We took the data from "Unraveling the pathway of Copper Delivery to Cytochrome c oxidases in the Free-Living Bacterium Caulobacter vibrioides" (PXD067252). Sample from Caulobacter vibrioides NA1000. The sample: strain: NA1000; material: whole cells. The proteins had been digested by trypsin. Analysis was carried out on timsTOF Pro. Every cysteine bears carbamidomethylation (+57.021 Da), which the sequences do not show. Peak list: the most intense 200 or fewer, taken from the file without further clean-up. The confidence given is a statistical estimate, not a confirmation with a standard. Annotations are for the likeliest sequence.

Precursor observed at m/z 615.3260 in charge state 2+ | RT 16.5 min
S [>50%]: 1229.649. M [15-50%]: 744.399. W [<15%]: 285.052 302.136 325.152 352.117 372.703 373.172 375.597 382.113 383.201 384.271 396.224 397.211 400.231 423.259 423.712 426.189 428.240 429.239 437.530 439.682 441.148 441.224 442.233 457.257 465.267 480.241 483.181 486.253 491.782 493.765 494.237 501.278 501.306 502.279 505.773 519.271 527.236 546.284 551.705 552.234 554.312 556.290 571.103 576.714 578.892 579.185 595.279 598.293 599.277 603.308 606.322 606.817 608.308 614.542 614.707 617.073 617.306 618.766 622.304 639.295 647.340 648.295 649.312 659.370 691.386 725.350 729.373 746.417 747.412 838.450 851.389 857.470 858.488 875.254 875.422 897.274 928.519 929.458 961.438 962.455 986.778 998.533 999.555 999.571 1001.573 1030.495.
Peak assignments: 400.231 y4, 501.278 y5 +T, 744.399 y7 +KD, 372.703 y7^2, 857.470 y8 +L, 928.519 y9 +A, 999.555 y10 +A, 302.136 b3 +TEA, 373.172 b4 +A, 486.253 b5 +L, 729.373 b7 +KD, 383.201 y4-NH3, 598.293 y6-H2O, 599.277 y6-NH3, 556.290 y11-NH3^2, 519.271 b11-H2O^2, 606.322 p-H2O^2, 606.817 p-NH3^2, 1229.649 p
Top candidate: TEAALKDTPGAR
Est. probability: 99%
Formula: C51H88N16O19 | Monoisotopic mass: 1228.6412 Da | Mass error: -3.0 ppm | Bond coverage: 6 of 11 | Organism: Caulobacter vibrioides | Measured neutral mass: 1228.637 Da | Residues the ladder does not order: T1-E2, K6-D7, P9-R12